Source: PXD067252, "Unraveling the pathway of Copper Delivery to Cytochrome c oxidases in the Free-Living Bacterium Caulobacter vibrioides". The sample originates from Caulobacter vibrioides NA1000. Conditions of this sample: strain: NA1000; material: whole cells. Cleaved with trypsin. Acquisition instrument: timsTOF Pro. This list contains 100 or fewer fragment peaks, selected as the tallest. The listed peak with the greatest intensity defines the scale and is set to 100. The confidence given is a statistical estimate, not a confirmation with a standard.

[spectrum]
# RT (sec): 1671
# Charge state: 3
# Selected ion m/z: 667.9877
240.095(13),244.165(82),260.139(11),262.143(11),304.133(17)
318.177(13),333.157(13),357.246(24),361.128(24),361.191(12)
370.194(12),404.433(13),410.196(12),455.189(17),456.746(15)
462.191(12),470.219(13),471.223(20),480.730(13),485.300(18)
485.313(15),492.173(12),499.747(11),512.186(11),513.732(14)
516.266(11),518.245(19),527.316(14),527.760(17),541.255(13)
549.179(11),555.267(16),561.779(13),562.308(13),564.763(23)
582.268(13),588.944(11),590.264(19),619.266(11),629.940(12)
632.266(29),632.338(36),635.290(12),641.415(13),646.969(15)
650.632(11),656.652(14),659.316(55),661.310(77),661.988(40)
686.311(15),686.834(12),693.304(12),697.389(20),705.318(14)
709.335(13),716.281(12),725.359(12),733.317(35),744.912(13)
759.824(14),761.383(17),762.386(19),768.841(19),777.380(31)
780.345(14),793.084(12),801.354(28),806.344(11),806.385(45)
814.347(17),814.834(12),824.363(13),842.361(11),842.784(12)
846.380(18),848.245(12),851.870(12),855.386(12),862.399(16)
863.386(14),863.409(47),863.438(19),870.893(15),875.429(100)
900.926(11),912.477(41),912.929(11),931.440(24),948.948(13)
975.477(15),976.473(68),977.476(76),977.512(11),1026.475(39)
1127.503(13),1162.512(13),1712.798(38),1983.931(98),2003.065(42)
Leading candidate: AAMKEQFGYTNEM[Oxidation]QIPK - secure
Formula: C87H136N22O28S2 | Calculated mass: 2000.9336 Da | Share of listed intensity explained: 40% | Cleavages seen: 10 of 16 | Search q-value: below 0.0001 | Protein: Large ribosomal subunit protein uL5 (rplE, B8H4E6) | Residues: 20-36 | Observed mass: 2000.941 Da | Stretches of unproven order: A1-Q6, P16-K17
Fragment ions: y2 = 244.165, y3 = 357.246, y4 = 485.313, y5 = 632.338, y6 = 761.383, y7 = 875.429, y8 = 976.473, b6 = 659.316, b7 = 806.385, b8 = 863.409, b9 = 1026.475, b9^2 = 513.732, b10 = 1127.503, y6-CH4SO = 697.389, y8-CH4SO = 912.477, y10-NH3^2 = 590.264, b8-NH3 = 846.380, b10-H2O^2 = 555.267, b14-H2O^2 = 814.347, b14-NH3^2 = 814.834, b15-H2O^2 = 870.893, p-H2O^3 = 661.988, int. QFG = 333.157, int. TNEM[Oxidation] = 492.173, y8 iso1 = 977.476